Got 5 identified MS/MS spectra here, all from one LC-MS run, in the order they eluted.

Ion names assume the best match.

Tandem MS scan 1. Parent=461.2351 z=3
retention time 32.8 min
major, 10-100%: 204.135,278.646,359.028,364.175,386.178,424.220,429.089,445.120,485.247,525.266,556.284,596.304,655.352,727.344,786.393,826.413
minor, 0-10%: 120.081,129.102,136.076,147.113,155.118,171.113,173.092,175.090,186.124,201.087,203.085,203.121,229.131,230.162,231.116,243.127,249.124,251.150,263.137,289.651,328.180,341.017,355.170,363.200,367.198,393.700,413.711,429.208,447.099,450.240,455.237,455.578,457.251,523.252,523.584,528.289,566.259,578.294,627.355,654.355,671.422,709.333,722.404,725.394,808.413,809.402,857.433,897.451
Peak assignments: 147.113 [y1 +K], 204.135 [y2 +G], 367.198 [y3 +Y], 424.220 [y4 +G], 525.266 [y5 +T], 263.137 [y5++], 596.304 [y6 +A], 727.344 [y7 +M], 364.175 [y7++], 826.413 [y8 +V], 413.711 [y8++], 897.451 [y9 +A], 386.178 [b3 +RDN], 485.247 [b4 +V], 243.127 [b4++], 556.284 [b5 +A], 278.646 [b5++], 655.352 [b6 +V], 328.180 [b6++], 786.393 [b7 +M], 393.700 [b7++], 857.433 [b8 +A], 129.102 [y1-H2O], 186.124 [y2-H2O], 578.294 [y6-H2O], 289.651 [y6-H2O++], 709.333 [y7-H2O], 355.170 [y7-H2O++], 457.251 [a4], 528.289 [a5], 627.355 [a6], 171.113 [VA internal], 173.092 [AT internal], 175.090 [MA-CO internal], 203.085 [MA internal], 203.121 [VM-CO internal], 231.116 [VM internal], 136.076 [imm Y]
Candidate: RDNVAVMATGYGK
Chance of being right: 0.99
Precursor mass error: +1.1 ppm; Source protein: Bifunctional 3'-5' exonuclease/ATP-dependent helicase WRN (WRN, Q14191); Taxon: Homo sapiens

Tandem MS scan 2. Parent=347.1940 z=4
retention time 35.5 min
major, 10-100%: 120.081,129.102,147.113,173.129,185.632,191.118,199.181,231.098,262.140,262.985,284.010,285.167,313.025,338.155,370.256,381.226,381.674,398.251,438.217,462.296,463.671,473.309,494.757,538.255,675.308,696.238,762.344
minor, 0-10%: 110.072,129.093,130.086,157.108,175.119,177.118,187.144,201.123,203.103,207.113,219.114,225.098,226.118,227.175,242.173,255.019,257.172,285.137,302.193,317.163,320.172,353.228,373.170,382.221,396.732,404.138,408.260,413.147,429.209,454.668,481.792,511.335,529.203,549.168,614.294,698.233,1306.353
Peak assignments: 147.113 [y1 +K], 262.140 [y2 +D], 538.255 [y4 +FE], 675.308 [y5 +H], 338.155 [y5++], 762.344 [y6 +S], 381.674 [y6++], 438.217 [y7++ +L], 494.757 [y8++ +I], 285.167 [b2 +RQ], 398.251 [b3 +I], 511.335 [b4 +I], 129.102 [y1-H2O], 130.086 [y1-NH3], 373.170 [y3-H2O], 429.209 [y7-H2O++], 381.226 [b3-NH3], 191.118 [b3-NH3++], 257.172 [a2], 370.256 [a3], 173.129 [LS-CO internal], 199.181 [II-CO internal], 201.123 [LS internal], 225.098 [SH internal], 227.175 [II internal], 285.137 [HF internal], 529.203 [HFED internal], 110.072 [imm H], 120.081 [imm F]
Candidate: RQIILSHFEDK
Chance of being right: 0.99
Precursor mass error: +0.4 ppm; Source protein: Bifunctional 3'-5' exonuclease/ATP-dependent helicase WRN (WRN, Q14191); Taxon: Homo sapiens

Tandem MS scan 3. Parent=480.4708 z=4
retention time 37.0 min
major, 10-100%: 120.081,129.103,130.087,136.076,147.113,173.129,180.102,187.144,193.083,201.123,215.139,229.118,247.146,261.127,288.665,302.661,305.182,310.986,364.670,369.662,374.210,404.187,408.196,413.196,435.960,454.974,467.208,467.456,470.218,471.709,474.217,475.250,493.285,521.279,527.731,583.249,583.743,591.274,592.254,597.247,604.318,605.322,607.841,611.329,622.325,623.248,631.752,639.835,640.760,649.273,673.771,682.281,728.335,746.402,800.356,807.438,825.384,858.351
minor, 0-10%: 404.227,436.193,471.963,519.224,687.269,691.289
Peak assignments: 147.113 [y1 +K], 305.182 [y3 +SA], 591.274 [y6 +GND], 728.335 [y7 +H], 364.670 [y7++], 825.384 [y8 +P], 413.196 [y8++], 470.218 [y9++ +N], 527.731 [y10++ +D], 592.254 [y11++ +E], 649.273 [y12++ +N], 261.127 [b2 +IM[+15.9949]], 374.210 [b3 +L], 521.279 [b4 +F], 622.325 [b5 +T], 129.103 [y1-H2O], 130.087 [y1-NH3], 201.123 [y2-NH3], 404.187 [y8-H2O++], 583.249 [y11-H2O++], 583.743 [y11-NH3++], 640.760 [y12-NH3++], 691.289 [y13-NH3++], 604.318 [b5-H2O], 493.285 [a4], 408.196 [M[+15.9949]LF internal], 120.081 [imm F]
Candidate: IM[+15.9949]LFTNEDNPHGNDSAK
Chance of being right: 0.99
Precursor mass error: +0.7 ppm; Source protein: X-ray repair cross-complementing protein 6 (XRCC6, P12956); Taxon: Homo sapiens

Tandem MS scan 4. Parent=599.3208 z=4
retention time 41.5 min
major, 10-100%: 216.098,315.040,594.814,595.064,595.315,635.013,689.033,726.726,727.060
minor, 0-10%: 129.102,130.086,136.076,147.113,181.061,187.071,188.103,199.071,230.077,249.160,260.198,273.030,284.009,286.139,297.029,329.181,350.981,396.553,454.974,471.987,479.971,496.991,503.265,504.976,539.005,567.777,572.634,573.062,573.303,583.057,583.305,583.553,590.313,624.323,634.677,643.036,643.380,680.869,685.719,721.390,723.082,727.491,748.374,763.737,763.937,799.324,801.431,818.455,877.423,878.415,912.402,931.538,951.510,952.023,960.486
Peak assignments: 147.113 [y1 +K], 260.198 [y2 +L], 748.374 [y6], 877.423 [y7 +E], 503.265 [y8++ +K], 567.777 [y9++ +E], 624.323 [y10++ +L], 680.869 [y11++ +I], 801.431 [y13++ +QI], 951.510 [y16++ +GSR], 634.677 [y16+++], 689.033 [y17+++ +Y], 726.726 [y18+++ +I], 216.098 [b2 +SQ], 329.181 [b3 +I], 129.102 [y1-H2O], 130.086 [y1-NH3], 199.071 [b2-NH3], 188.103 [a2], 594.814 [precursor-NH3++++], 136.076 [imm Y], 595.064 [precursor-NH3++++ iso1], 595.315 [precursor-NH3++++ iso2], 635.013 [y16+++ iso1], 727.060 [y18+++ iso1]
Candidate: SQIYGSRQIILEKEETEELK via the M+1 peak
Chance of being right: 0.90
Source protein: X-ray repair cross-complementing protein 6 (XRCC6, P12956); Taxon: Homo sapiens

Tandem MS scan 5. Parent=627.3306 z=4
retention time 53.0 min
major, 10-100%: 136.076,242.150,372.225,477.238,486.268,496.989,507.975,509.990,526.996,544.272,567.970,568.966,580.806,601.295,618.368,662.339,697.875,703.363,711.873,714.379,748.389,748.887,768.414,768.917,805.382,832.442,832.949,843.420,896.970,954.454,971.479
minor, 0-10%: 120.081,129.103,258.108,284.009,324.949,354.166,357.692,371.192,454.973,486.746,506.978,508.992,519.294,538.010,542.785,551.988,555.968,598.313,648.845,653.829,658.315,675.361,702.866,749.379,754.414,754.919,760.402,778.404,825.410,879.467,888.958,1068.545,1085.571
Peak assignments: 372.225 [y4], 486.268 [y5 +N], 601.295 [y6 +D], 714.379 [y7 +L], 357.692 [y7++], 843.420 [y8 +E], 971.479 [y9 +Q], 542.785 [y10++ +L], 544.272 [b5], 658.315 [b6 +N], 805.382 [b7 +F], 580.806 [b10++ +KNI], 662.339 [b11++ +Y], 711.873 [b12++ +V], 768.414 [b13++ +L], 832.442 [b14++ +Q], 896.970 [b15++ +E], 598.313 [b15+++], 129.103 [y1-H2O], 825.410 [y8-H2O], 954.454 [y9-NH3], 477.238 [y9-H2O++], 778.404 [y14-H2O++], 653.829 [b11-NH3++], 702.866 [b12-H2O++], 703.363 [b12-NH3++], 242.150 [LQ internal], 258.108 [QE internal], 371.192 [LQE internal], 519.294 [KNIY internal], 120.081 [imm F], 136.076 [imm Y], 768.917 [b13++ iso1], 832.949 [b14++ iso1]
Candidate: DKNSVNFKNIYVLQELDNPGAK
Chance of being right: 0.99
Precursor mass error: +2.8 ppm; Source protein: X-ray repair cross-complementing protein 6 (XRCC6, P12956); Taxon: Homo sapiens

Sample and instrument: The sample originates from Homo sapiens. Digest: trypsin. The spectra were recorded with HCD fragmentation.